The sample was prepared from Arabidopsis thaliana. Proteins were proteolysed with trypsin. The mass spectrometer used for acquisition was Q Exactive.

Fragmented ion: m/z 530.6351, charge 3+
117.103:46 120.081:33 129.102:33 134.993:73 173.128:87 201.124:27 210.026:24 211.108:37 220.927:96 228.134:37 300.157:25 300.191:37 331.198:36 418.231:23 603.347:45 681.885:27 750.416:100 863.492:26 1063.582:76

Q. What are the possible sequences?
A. {"VQSIVAEIFGKSPSK": 0.99}

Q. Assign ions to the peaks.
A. y3 (331.198) | y4 (418.231) | y6 (603.347) | y7 (750.416) | y8 (863.492) | y10 (1063.582) | y13^2+ (681.885) | b2 (228.134) | y1-H2O (129.102) | b2-NH3 (211.108) | internal SI-CO (173.128) | internal SI (201.124) | internal VAE (300.157) | internal SIV (300.191) | immonium F (120.081)

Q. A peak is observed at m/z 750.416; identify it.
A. m/z: 750.416 | Ion: y7 | Description: the last 7 residues (FGKSPSK), charge 1+

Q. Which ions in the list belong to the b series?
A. b2.

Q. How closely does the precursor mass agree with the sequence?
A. m/z (calc) = 530.6348; error = +0.6 ppm.